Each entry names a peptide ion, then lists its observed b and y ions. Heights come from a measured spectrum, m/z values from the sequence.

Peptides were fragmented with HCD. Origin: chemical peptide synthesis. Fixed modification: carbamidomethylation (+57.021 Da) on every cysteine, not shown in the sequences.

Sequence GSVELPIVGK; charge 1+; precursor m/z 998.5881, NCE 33
147.113(3.0) [y(1)+]
204.134(11.0) [y(2)+]
244.129(7.0) [b(3)+]
303.203(43.0) [y(3)+]
373.172(30.0) [b(4)+]
416.287(3.0) [y(4)+]
486.256(12.0) [b(5)+]
513.340(100.0) [y(5)+]
583.309(16.0) [b(6)+]
626.424(13.0) [y(6)+]
696.393(9.0) [b(7)+]
755.466(2.0) [y(7)+]
795.461(5.0) [b(8)+]

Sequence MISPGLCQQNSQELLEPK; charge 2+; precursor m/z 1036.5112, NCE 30
147.113(10.0) [y(1)+]
244.166(100.0) [y(2)+]
245.132(11.0) [b(2)+]
332.164(8.0) [b(3)+]
373.208(12.0) [y(3)+]
486.292(9.0) [y(4)+]
728.419(7.0) [y(6)+]
737.354(4.0) [y(12)++]
759.353(2.0) [b(7)+]
856.477(2.0) [y(7)+]
870.933(88.0) [y(15)++]
887.411(2.0) [b(8)+]
914.449(28.0) [y(16)++]
943.509(7.0) [y(8)+]
1057.552(13.0) [y(9)+]
1185.611(10.0) [y(10)+]
1313.670(8.0) [y(11)+]
1473.700(13.0) [y(12)+]
1586.730(2.0) [b(14)+]
1643.806(2.0) [y(14)+]
1740.859(2.0) [y(15)+]

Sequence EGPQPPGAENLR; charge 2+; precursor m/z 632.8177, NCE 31
175.119(2.0) [y(1)+]
187.071(1.0) [b(2)+]
378.704(8.0) [y(7)++]
402.246(2.0) [y(3)+]
412.183(5.0) [b(4)+]
427.230(54.0) [y(8)++]
509.235(2.0) [b(5)+]
539.786(3.0) [y(10)++]
568.296(1.0) [y(11)++]
602.326(2.0) [y(5)+]
659.347(6.0) [y(6)+]
756.400(27.0) [y(7)+]
853.453(100.0) [y(8)+]
981.511(3.0) [y(9)+]

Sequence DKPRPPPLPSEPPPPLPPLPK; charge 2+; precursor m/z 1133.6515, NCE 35
147.113(3.0) [y(1)+]
244.166(27.0) [y(2)+]
357.250(3.0) [y(3)+]
454.302(8.0) [y(4)+]
497.283(8.0) [b(4)+]
551.355(100.0) [y(5)+]
607.830(2.0) [b(11)++]
656.356(5.0) [b(12)++]
704.883(10.0) [b(13)++]
753.409(15.0) [b(14)++]
761.492(1.0) [y(7)+]
801.936(5.0) [b(15)++]
858.478(11.0) [b(16)++]
885.514(2.0) [y(17)++]
901.525(5.0) [b(8)+]
907.004(8.0) [b(17)++]
998.578(2.0) [b(9)+]
1012.091(7.0) [y(19)++]
1052.650(10.0) [y(10)+]
1076.138(13.0) [y(20)++]
1214.653(17.0) [b(11)+]
1311.706(3.0) [b(12)+]
1408.758(1.0) [b(13)+]

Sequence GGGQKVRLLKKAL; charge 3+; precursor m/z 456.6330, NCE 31
115.050(44.4) [b(2)+]
132.102(90.7) [y(1)+]
172.072(20.4) [b(3)+]
203.139(64.8) [y(2)+]
300.130(18.5) [b(4)+]
331.234(22.2) [y(3)+]
342.201(31.5) [b(7)++]
398.743(9.3) [b(8)++]
421.303(25.9) [y(7)++]
428.225(3.7) [b(5)+]
455.285(18.5) [b(9)++]
459.329(13.0) [y(4)+]
470.837(59.3) [y(8)++]
519.333(68.5) [b(10)++]
527.294(5.6) [b(6)+]
534.884(90.7) [y(9)++]
572.413(5.6) [y(5)+]
583.380(100.0) [b(11)++]
598.914(18.5) [y(10)++]
618.899(77.8) [b(12)++]
627.424(51.9) [y(11)++]
655.935(7.4) [y(12)++]
683.395(3.7) [b(7)+]
796.479(3.7) [b(8)+]
909.563(14.8) [b(9)+]
1037.658(16.7) [b(10)+]

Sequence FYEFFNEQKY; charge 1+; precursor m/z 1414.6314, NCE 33
310.176(23.0) [y(2)+]
311.139(59.0) [b(2)+]
440.182(100.0) [b(3)+]
567.277(8.0) [y(4)+]
587.250(29.0) [b(4)+]
681.320(15.0) [y(5)+]
734.318(7.0) [b(5)+]
828.389(11.0) [y(6)+]
848.361(5.0) [b(6)+]
975.457(8.0) [y(7)+]
977.404(13.0) [b(7)+]
1104.500(3.0) [y(8)+]
1105.463(1.0) [b(8)+]
1267.563(1.0) [y(9)+]

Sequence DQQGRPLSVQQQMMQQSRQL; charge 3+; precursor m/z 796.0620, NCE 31
132.102(15.4) [y(1)+]
244.093(46.1) [b(2)+]
260.160(15.4) [y(2)+]
372.151(7.7) [b(3)+]
416.262(38.5) [y(3)+]
441.725(7.7) [b(8)++]
491.259(7.7) [b(9)++]
503.294(61.5) [y(4)+]
555.289(30.8) [b(10)++]
585.274(46.1) [b(5)+]
619.318(38.5) [b(11)++]
631.352(61.5) [y(5)+]
683.347(46.1) [b(12)++]
748.867(23.1) [b(13)++]
759.411(84.6) [y(6)+]
882.443(38.5) [b(8)+]
890.451(100.0) [y(7)+]
981.511(69.2) [b(9)+]
1008.017(23.1) [y(17)++]
1021.492(76.9) [y(8)+]
1064.013(38.5) [b(18)++]
1072.047(23.1) [y(18)++]
1109.570(53.9) [b(10)+]
1149.550(38.5) [y(9)+]
1237.628(23.1) [b(11)+]
1277.609(23.1) [y(10)+]

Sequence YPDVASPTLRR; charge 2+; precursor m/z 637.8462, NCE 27
175.119(22.0) [y(1)+]
261.123(4.0) [b(2)+]
376.150(8.0) [b(3)+]
400.741(4.0) [y(7)++]
450.275(100.0) [y(8)++]
475.219(4.0) [b(4)+]
507.788(45.0) [y(9)++]
546.256(4.0) [b(5)+]
556.315(27.0) [y(10)++]
642.405(8.0) [y(5)+]
729.437(6.0) [y(6)+]
800.474(8.0) [y(7)+]
899.542(2.0) [y(8)+]
1014.569(5.0) [y(9)+]
1100.573(9.0) [b(10)+]

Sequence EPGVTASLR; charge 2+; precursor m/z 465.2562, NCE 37
175.119(25.0) [y(1)+]
288.203(4.0) [y(2)+]
375.235(17.0) [y(3)+]
400.735(2.0) [y(8)++]
446.272(36.0) [y(4)+]
547.320(100.0) [y(5)+]
646.388(6.0) [y(6)+]
703.410(33.0) [y(7)+]

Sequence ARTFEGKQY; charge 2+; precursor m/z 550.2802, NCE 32
182.081(26.0) [y(1)+]
228.146(6.0) [b(2)+]
310.140(24.0) [y(2)+]
329.193(3.0) [b(3)+]
395.714(6.0) [b(7)++]
438.235(4.0) [y(3)+]
459.743(96.0) [b(8)++]
476.262(9.0) [b(4)+]
495.256(6.0) [y(4)+]
605.304(35.0) [b(5)+]
662.326(38.0) [b(6)+]
790.421(100.0) [b(7)+]
872.415(1.0) [y(7)+]
918.479(3.0) [b(8)+]

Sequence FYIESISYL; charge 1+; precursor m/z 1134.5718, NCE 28
295.165(14.0) [y(2)+]
311.139(100.0) [b(2)+]
382.197(13.0) [y(3)+]
424.223(60.0) [b(3)+]
495.281(4.0) [y(4)+]
553.266(49.0) [b(4)+]
582.313(4.0) [y(5)+]
640.298(52.0) [b(5)+]
711.356(5.0) [y(6)+]
753.382(12.0) [b(6)+]
824.440(2.0) [y(7)+]
840.414(13.0) [b(7)+]
1003.477(3.0) [b(8)+]

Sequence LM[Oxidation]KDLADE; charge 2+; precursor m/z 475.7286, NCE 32
148.060(100.0) [y(1)+]
261.127(21.0) [b(2)+]
263.087(94.0) [y(2)+]
402.202(14.0) [b(7)++]
504.249(28.0) [b(4)+]
617.333(21.0) [b(5)+]
688.370(15.0) [b(6)+]
690.330(68.0) [y(6)+]
803.397(14.0) [b(7)+]
837.366(30.0) [y(7)+]